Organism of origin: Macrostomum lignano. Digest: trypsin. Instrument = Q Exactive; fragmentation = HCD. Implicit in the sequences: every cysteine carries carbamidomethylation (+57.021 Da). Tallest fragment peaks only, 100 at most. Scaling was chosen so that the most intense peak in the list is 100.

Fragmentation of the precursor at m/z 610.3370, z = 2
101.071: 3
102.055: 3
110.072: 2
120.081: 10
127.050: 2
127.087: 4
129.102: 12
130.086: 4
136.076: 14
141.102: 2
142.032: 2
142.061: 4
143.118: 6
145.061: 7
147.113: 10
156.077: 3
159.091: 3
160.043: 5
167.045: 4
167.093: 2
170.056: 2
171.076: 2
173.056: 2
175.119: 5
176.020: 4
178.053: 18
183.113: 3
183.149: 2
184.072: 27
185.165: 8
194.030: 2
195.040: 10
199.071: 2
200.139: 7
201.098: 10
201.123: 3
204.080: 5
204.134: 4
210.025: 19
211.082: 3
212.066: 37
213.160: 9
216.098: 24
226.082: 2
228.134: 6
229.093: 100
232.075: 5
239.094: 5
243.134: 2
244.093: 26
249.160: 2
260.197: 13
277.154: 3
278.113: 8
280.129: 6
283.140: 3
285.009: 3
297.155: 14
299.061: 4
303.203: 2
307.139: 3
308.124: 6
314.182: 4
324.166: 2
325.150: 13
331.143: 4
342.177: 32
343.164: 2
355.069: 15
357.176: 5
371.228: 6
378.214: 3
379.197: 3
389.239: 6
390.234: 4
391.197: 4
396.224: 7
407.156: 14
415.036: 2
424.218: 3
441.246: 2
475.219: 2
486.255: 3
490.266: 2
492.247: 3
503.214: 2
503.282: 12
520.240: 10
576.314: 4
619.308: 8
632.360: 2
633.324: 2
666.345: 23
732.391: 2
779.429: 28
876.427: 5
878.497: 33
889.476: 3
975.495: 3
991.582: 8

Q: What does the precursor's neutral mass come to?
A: By the relation M = (m/z − 1.00728) × 2, M is 1218.659 Da.

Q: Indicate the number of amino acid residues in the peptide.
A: 10 residues in total.

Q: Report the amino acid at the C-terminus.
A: K (lysine).

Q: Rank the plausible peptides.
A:
* NNIVIYNELK | confident

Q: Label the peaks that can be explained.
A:
* 229.09 = b2
* 212.07 = b2-NH3
* 878.50 = y7
* 342.18 = b3
* 779.43 = y6
* 244.09 = int(NE)
* 216.10 = int(NE-CO)
* 666.35 = y5
* 407.16 = int(YNE)
* 136.08 = immonium Y
* 325.15 = b3-NH3
* 260.20 = y2
* 129.10 = y1-H2O
* 503.28 = y4
* 201.10 = a2
* 520.24 = int(IYNE)
* 147.11 = y1
* 213.16 = int(IV)
* 278.11 = int(YN)
* 185.17 = int(IV-CO)
* 991.58 = y8
* 200.14 = int(NI-CO)
* 371.23 = y3-H2O
* 389.24 = y3
* 228.13 = int(NI)
* 357.18 = int(NEL)
* 130.09 = y1-NH3
* 314.18 = a3
* 391.20 = int(IYN)
* 486.26 = y4-NH3
* 277.15 = int(IY)
* 211.08 = b2-H2O
* 102.06 = immonium E
* 424.22 = b4-NH3
* 441.25 = b4
* 324.17 = b3-H2O
* 243.13 = int(EL)
* 226.08 = int(NE-H2O)
* 490.27 = int(VIYN)
* 249.16 = int(IY-CO)

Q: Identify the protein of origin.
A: VWFA domain-containing protein (A0A1I8G8D6), residues 986 to 995 (not unique: other genes encoding it, 1).

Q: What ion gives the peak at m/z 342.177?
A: Assignment for m/z 342.177: b3, i.e. the first 3 residues (NNI), charge 1+.

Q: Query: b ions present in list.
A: b2, b3 and b4.

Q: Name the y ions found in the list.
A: y1, y2, y3, y4, y5, y6, y7 and y8.